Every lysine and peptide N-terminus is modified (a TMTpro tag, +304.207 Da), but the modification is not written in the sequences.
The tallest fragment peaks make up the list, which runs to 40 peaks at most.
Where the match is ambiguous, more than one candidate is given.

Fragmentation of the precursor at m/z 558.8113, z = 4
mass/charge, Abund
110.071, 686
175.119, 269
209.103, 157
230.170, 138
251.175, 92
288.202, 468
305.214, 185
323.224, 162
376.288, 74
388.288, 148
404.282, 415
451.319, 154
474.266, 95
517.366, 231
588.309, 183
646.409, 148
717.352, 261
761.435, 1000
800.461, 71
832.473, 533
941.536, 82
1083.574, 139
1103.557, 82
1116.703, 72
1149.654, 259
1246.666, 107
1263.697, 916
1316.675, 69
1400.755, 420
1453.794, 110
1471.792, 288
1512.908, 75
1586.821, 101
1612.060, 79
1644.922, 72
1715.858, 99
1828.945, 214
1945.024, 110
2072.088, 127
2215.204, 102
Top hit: VLEDAHNKENGELR - near certain, 99%
Elemental formula: C83[13C]14H160N24[15N]4O31; Theoretical neutral mass: 2231.2155 Da; Matched intensity: 84%; Backbone bonds with an ion: 12 of 13; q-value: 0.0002; Protein: Unconventional myosin-Vb (Myo5b, P21271); Residues: 1002-1015; Species: Mus musculus; Precursor neutral mass: 2231.216 Da; Order not shown by the fragments: G11-E12
Matched peaks: y_1 (175.119) | y_2 (288.202) | y_4 (474.266) | y_5 (588.309) | y_6 (717.352) | y_7 (1149.654) | y_8 (1263.697) | y_9 (1400.755) | y_10 (1471.792) | y_11 (1586.821) | y_12 (1715.858) | y_13 (1828.945) | b_1 (404.282) | b_2 (517.366) | b_3 (646.409) | b_4 (761.435) | b_5 (832.473) | b_7 (1083.574) | b_9 (1644.922) | b_12 (1945.024) | y_8-17 (1246.666) | y_10-18 (1453.794) | a_1 (376.288) | int(AH) (209.103) | imm(H) (110.071) | tag ion (305.214)

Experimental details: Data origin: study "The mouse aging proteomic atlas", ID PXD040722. The sample analysed here came from Mus musculus. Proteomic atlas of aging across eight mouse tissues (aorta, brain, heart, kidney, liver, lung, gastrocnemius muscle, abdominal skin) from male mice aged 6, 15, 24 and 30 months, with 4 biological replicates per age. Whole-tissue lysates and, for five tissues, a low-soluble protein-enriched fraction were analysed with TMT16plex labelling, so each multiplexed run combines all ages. The sample was digested using trypsin. Tandem mass spectra were obtained on Orbitrap Fusion Lumos.